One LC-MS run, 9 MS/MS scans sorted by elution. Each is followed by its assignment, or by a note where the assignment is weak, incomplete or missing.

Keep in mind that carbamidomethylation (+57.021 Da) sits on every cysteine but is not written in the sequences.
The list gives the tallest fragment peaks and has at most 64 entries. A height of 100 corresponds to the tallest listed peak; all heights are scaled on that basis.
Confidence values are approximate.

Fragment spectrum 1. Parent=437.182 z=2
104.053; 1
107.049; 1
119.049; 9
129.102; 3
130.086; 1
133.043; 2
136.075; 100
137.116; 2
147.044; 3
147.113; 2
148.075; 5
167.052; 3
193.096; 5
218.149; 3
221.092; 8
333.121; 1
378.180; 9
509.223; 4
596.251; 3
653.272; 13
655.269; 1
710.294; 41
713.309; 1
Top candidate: YGGSMCAK
Match confidence: confident
Also possible: n/a
Chemical formula: C35H56N10O12S2; Matched intensity: 89%; Protein's organism: Homo sapiens; Observed mass: 872.349 Da
Marked peaks:
m/z 147.113: y1 +K
m/z 218.149: y2 +A
m/z 378.180: y3 +C
m/z 509.223: y4 +M
m/z 596.251: y5 +S
m/z 653.272: y6 +G
m/z 710.294: y7 +G
m/z 221.092: b2 +YG
m/z 129.102: y1-H2O
m/z 130.086: y1-NH3
m/z 193.096: a2
m/z 333.121: internal GGSM
m/z 104.053: imm(M)
m/z 133.043: imm(C(cam))
m/z 136.075: imm(Y)

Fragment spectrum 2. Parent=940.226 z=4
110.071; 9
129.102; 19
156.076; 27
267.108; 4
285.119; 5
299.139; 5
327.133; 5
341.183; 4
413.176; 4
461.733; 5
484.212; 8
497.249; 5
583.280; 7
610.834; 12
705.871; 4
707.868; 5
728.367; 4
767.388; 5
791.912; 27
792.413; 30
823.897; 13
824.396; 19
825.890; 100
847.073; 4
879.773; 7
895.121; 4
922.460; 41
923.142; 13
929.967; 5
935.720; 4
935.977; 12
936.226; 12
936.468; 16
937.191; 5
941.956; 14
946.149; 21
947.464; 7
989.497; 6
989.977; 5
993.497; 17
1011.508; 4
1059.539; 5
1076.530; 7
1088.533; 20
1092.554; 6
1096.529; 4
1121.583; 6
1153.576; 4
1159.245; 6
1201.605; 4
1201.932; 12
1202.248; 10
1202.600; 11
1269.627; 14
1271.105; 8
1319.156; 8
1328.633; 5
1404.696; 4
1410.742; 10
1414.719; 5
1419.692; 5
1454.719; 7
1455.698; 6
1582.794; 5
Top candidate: IGSTIFGERDYSKKPTPDKCAADVKAPLEVAQEH
Match confidence: probable
Also possible: n/a
Chemical formula: C164H261N45O54S; Matched intensity: 50%; Protein's organism: Homo sapiens; Observed mass: 3756.875 Da
Marked peaks:
m/z 156.076: y1 +H
m/z 285.119: y2 +E
m/z 413.176: y3 +Q
m/z 484.212: y4 +A
m/z 583.280: y5 +V
m/z 922.460: y8 +PLE
m/z 461.733: y8^2
m/z 993.497: y9 +A
m/z 497.249: y9^2
m/z 1121.583: y10 +K
m/z 610.834: y11^2 +V
m/z 989.497: y18^2
m/z 1088.533: y20^2 +PT
m/z 1076.530: b10
m/z 1454.719: b13 +YSK
m/z 1582.794: b14 +K
m/z 791.912: b14^2
m/z 1269.627: b23^2
m/z 1319.156: b24^2 +V
m/z 879.773: b24^3
m/z 946.149: b26^3 +KA
m/z 1201.605: b33^3
m/z 267.108: y2-H2O
m/z 341.183: b4-H2O
m/z 935.720: precursor-H2O^4
m/z 935.977: precursor-NH3^4
m/z 110.071: imm(H)
m/z 792.413: b14^2 iso1
m/z 936.226: precursor-NH3^4 iso1
m/z 1201.932: b33^3 iso1

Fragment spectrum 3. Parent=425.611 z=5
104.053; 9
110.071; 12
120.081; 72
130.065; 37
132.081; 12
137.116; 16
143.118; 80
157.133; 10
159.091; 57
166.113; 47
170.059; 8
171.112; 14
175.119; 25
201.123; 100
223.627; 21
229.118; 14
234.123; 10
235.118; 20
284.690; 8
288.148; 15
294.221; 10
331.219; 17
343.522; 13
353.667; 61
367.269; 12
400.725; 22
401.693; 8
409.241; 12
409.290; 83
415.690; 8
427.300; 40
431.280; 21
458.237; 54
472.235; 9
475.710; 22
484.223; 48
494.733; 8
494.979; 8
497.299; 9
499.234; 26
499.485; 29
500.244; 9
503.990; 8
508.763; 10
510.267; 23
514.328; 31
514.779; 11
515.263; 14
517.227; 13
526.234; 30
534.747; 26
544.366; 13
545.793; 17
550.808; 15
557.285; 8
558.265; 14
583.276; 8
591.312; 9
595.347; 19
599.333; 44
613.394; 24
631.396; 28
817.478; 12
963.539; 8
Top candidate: IDDRKEWLTNFMEDRR
Match confidence: confident
Also possible: n/a
Chemical formula: C91H142N28O29S; Matched intensity: 41%; Observed mass: 2123.019 Da
Marked peaks:
m/z 175.119: y1 +R
m/z 331.219: y2 +R
m/z 166.113: y2^2
m/z 223.627: y3^2 +D
m/z 288.148: y4^2 +E
m/z 353.667: y5^2 +M
m/z 484.223: y7^2 +NF
m/z 534.747: y8^2 +T
m/z 229.118: b2 +ID
m/z 500.244: b4 +DR
m/z 472.235: b7^2 +KEW
m/z 558.265: y4-NH3
m/z 475.710: y7-NH3^2
m/z 526.234: y8-NH3^2
m/z 201.123: a2
m/z 515.263: internal WLTN
m/z 104.053: imm(M)
m/z 120.081: imm(F)
m/z 159.091: imm(W)

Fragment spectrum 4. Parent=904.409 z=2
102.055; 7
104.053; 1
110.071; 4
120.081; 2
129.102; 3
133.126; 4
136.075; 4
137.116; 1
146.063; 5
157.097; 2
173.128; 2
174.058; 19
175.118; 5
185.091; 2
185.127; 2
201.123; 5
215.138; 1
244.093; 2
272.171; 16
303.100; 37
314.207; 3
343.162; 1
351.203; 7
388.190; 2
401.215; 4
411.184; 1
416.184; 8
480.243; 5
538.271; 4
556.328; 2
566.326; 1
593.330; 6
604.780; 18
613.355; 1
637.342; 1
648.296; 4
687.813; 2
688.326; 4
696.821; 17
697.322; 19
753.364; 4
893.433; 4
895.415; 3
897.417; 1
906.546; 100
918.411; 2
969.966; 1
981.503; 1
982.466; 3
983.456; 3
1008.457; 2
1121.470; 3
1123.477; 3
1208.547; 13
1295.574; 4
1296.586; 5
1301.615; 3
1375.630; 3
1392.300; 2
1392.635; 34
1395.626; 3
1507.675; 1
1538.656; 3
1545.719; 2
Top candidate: [Acetyl]-MELPSPESEEVHEPR
Match confidence: confident
Also possible: n/a
Chemical formula: C76H118N20O29S; Matched intensity: 55%; Protein's organism: Homo sapiens; Observed mass: 1806.803 Da
Marked peaks:
m/z 175.118: y1 +R
m/z 272.171: y2 +P
m/z 401.215: y3 +E
m/z 538.271: y4 +H
m/z 637.342: y5 +V
m/z 982.466: y8 +SEE
m/z 1208.547: y10 +PE
m/z 604.780: y10^2
m/z 1295.574: y11 +S
m/z 648.296: y11^2
m/z 1392.635: y12 +P
m/z 696.821: y12^2
m/z 753.364: y13^2 +L
m/z 174.058: b1 +[Acetyl]-M
m/z 303.100: b2 +E
m/z 416.184: b3 +L
m/z 697.322: b6 +PSP
m/z 687.813: y12-H2O^2
m/z 146.063: a1
m/z 388.190: a3
m/z 157.097: internal PS-CO
m/z 185.091: internal PS
m/z 411.184: internal PSPE
m/z 102.055: imm(E)
m/z 104.053: imm(M)
m/z 110.071: imm(H)
m/z 1296.586: y11 iso1

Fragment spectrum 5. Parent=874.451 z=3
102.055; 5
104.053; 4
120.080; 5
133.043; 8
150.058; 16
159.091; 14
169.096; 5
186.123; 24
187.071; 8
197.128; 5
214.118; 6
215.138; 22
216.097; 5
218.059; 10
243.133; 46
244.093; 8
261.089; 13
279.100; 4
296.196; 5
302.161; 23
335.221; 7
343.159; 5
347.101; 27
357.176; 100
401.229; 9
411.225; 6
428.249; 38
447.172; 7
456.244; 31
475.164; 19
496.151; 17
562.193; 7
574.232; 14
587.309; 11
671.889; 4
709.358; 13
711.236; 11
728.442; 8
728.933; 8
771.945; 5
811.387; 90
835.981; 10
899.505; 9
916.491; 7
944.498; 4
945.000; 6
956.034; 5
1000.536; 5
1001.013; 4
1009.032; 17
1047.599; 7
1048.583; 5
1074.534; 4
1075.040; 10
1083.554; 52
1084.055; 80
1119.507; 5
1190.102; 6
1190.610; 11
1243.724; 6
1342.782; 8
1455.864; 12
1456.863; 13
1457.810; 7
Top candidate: IENVPTGPNNKPKLPVVISQCGEM
Match confidence: probable
Also possible: n/a
Chemical formula: C113H189N31O36S2; Matched intensity: 54%; Protein's organism: Homo sapiens; Observed mass: 2620.331 Da
Marked peaks:
m/z 150.058: y1 +M
m/z 279.100: y2 +E
m/z 496.151: y4 +CG
m/z 711.236: y6 +SQ
m/z 1119.507: y10
m/z 1083.554: y20^2
m/z 1190.102: y22^2 +NV
m/z 243.133: b2 +IE
m/z 357.176: b3 +N
m/z 456.244: b4 +V
m/z 899.505: b17^2
m/z 261.089: y2-H2O
m/z 1075.040: y20-NH3^2
m/z 215.138: a2
m/z 428.249: a4
m/z 296.196: internal PVV
m/z 343.159: internal ENV
m/z 347.101: internal CGE
m/z 102.055: imm(E)
m/z 104.053: imm(M)
m/z 133.043: imm(C(cam))
m/z 1084.055: y20^2 iso1
m/z 1190.610: y22^2 iso1

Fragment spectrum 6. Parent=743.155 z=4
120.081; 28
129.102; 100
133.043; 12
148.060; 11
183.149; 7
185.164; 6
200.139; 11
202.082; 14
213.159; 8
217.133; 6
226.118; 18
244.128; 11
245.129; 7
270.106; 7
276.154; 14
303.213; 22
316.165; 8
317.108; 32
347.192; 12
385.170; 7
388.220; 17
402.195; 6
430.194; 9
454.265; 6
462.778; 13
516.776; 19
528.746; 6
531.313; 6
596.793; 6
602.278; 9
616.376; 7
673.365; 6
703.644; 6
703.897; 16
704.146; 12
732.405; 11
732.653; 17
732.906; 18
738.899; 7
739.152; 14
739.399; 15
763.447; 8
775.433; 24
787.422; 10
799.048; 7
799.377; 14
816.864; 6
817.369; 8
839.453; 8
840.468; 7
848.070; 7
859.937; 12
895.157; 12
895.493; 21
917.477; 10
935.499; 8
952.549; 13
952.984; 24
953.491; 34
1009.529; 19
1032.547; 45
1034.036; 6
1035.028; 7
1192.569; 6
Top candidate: [Carbamyl]-DKPLKDVIIADCGKIEVEKPFAIAKE
Match confidence: likely
Also possible: DKPLK[Carbamyl]DVIIADCGKIEVEKPFAIAKE, unlikely
Protein's organism: Homo sapiens; Observed mass: 2968.591 Da
Marked peaks (top candidate):
m/z 148.060: y1 +E
m/z 276.154: y2 +K
m/z 347.192: y3 +A
m/z 531.313: y5 +AI
m/z 775.433: y7 +PF
m/z 388.220: y7^2
m/z 917.477: y16^2
m/z 952.984: y17^2 +A
m/z 1009.529: y18^2 +I
m/z 673.365: y18^3
m/z 895.157: y24^3
m/z 703.644: y25^4 +K
m/z 839.453: b7
m/z 952.549: b8 +I
m/z 1034.036: b18^2
m/z 732.405: b19^3 +K
m/z 270.106: b2-NH3
m/z 738.899: precursor-NH3^4
m/z 316.165: internal PFA
m/z 454.265: internal PLKD
m/z 120.081: imm(F)
m/z 133.043: imm(C(cam))
m/z 703.897: y25^4 iso1
m/z 704.146: y25^4 iso2
m/z 739.152: precursor-NH3^4 iso1
m/z 739.399: precursor-NH3^4 iso2
m/z 895.493: y24^3 iso1
m/z 953.491: y17^2 iso1
Likely also present: SNDLFPVHHLDNNEFCPGDFVVDKR, charge 4, m/z 743.60; its peaks: b2 202.082, y2 303.213, b3 317.108, b4 430.194, y5 616.376, y6 763.447, y9 1032.547, y10 1192.569

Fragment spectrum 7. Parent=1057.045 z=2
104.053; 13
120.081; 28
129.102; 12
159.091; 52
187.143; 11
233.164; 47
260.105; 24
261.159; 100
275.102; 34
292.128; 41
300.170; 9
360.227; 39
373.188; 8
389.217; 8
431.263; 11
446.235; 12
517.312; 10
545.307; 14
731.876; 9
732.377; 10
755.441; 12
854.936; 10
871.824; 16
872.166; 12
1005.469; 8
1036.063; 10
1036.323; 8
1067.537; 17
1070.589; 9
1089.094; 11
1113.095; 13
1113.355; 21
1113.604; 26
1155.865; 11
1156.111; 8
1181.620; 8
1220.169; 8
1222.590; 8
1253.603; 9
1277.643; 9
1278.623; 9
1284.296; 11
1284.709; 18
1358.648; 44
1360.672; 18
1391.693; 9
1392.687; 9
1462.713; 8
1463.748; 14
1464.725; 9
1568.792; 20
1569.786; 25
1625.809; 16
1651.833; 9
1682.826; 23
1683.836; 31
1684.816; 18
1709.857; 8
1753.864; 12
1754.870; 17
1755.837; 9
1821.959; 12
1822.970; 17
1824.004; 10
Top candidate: LFVAGGPLPSGLHGNYAGLWS
Match confidence: probable
Also possible: n/a
Chemical formula: C100H145N25O26; Matched intensity: 54%; Observed mass: 2112.075 Da
Marked peaks:
m/z 292.128: y2 +WS
m/z 1358.648: y13
m/z 1568.792: y15 +PL
m/z 1625.809: y16 +G
m/z 1682.826: y17 +G
m/z 1753.864: y18 +A
m/z 261.159: b2 +LF
m/z 360.227: b3 +V
m/z 431.263: b4 +A
m/z 545.307: b6 +GG
m/z 755.441: b8 +PL
m/z 854.936: b18^2
m/z 1821.959: b19 +L
m/z 233.164: a2
m/z 517.312: a6
m/z 300.170: internal LW
m/z 120.081: imm(F)
m/z 159.091: imm(W)
m/z 1569.786: y15 iso1
m/z 1683.836: y17 iso1
m/z 1754.870: y18 iso1
m/z 1822.970: b19 iso1

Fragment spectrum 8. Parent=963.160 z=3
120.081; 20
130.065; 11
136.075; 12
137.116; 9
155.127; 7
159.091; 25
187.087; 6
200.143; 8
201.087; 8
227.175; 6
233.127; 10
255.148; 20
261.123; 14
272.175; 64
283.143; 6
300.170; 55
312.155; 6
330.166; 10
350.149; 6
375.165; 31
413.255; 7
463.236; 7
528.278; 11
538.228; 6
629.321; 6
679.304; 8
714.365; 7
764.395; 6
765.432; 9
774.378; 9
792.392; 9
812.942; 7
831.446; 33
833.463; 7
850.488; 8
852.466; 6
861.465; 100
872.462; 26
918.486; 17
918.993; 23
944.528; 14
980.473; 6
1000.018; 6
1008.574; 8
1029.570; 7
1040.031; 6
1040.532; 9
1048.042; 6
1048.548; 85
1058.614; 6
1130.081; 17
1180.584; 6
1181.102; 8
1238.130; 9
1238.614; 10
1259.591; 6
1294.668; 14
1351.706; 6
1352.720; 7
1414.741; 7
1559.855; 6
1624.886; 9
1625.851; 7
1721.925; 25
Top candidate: WLLDTYPYNPPICFVKPTSSM[Oxidation]TIK
Match confidence: probable
Also possible: n/a
Chemical formula: C135H203N29O37S2; Matched intensity: 66%; Protein's organism: Homo sapiens; Observed mass: 2886.458 Da
Marked peaks:
m/z 1414.741: y12
m/z 764.395: y13^2 +I
m/z 1624.886: y14 +P
m/z 812.942: y14^2
m/z 1721.925: y15 +P
m/z 861.465: y15^2
m/z 918.486: y16^2 +N
m/z 1000.018: y17^2 +Y
m/z 1048.548: y18^2 +P
m/z 1130.081: y19^2 +Y
m/z 1180.584: y20^2 +T
m/z 1238.130: y21^2 +D
m/z 1294.668: y22^2 +L
m/z 300.170: b2 +WL
m/z 413.255: b3 +L
m/z 528.278: b4 +D
m/z 629.321: b5 +T
m/z 792.392: b6 +Y
m/z 852.466: y15-H2O^2
m/z 1040.031: y18-NH3^2
m/z 774.378: b6-H2O
m/z 272.175: a2
m/z 227.175: internal LL
m/z 261.123: internal YP
m/z 312.155: internal LDT-H2O
m/z 330.166: internal LDT
m/z 714.365: internal PPICFV
m/z 120.081: imm(F)
m/z 136.075: imm(Y)
m/z 159.091: imm(W)
m/z 918.993: y16^2 iso1
m/z 1040.532: y18-NH3^2 iso1

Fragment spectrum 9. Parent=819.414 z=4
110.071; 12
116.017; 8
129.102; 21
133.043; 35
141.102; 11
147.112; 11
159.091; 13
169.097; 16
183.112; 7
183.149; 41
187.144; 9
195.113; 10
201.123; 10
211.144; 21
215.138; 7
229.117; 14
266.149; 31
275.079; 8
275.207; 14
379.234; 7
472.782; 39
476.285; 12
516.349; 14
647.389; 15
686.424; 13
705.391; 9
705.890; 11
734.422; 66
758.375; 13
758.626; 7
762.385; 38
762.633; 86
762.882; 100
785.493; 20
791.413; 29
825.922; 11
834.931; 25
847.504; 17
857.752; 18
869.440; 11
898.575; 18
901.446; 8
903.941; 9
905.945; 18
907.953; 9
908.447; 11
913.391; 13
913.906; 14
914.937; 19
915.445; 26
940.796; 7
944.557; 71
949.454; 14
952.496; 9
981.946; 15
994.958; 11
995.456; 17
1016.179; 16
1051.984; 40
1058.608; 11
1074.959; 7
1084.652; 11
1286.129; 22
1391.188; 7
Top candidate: LDPPAPLPLVIWHGMGDSCCNPLSMGAIKK
Match confidence: probable
Also possible: n/a
Chemical formula: C145H232N38O40S4; Matched intensity: 55%; Protein's organism: Homo sapiens; Observed mass: 3273.627 Da
Marked peaks:
m/z 147.112: y1 +K
m/z 275.207: y2 +K
m/z 516.349: y5 +GAI
m/z 647.389: y6 +M
m/z 734.422: y7 +S
m/z 847.504: y8 +L
m/z 944.557: y9 +P
m/z 472.782: y9^2
m/z 1058.608: y10 +N
m/z 1286.129: y23^2
m/z 857.752: y23^3
m/z 1391.188: y25^2 +PL
m/z 1016.179: y28^3 +PPA
m/z 762.385: y28^4
m/z 229.117: b2 +LD
m/z 129.102: y1-H2O
m/z 201.123: a2
m/z 266.149: internal PPA
m/z 379.234: internal PAPL
m/z 476.285: internal PPAPL
m/z 110.071: imm(H)
m/z 133.043: imm(C(cam))
m/z 159.091: imm(W)
m/z 762.633: y28^4 iso1
m/z 762.882: y28^4 iso2

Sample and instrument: Origin (species): Homo sapiens. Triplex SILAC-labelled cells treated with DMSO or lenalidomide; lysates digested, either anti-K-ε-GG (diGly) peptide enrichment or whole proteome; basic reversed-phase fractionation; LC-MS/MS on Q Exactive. Experimental condition: extract: whole proteome; method: triplex SILAC (light/medium/heavy), basic reversed-phase fractionation, Q Exactive; silac mix: light lenalidomide 1 uM, medium lenalidomide 10 uM, heavy DMSO; fraction: 10. For these spectra the fragmentation method was HCD.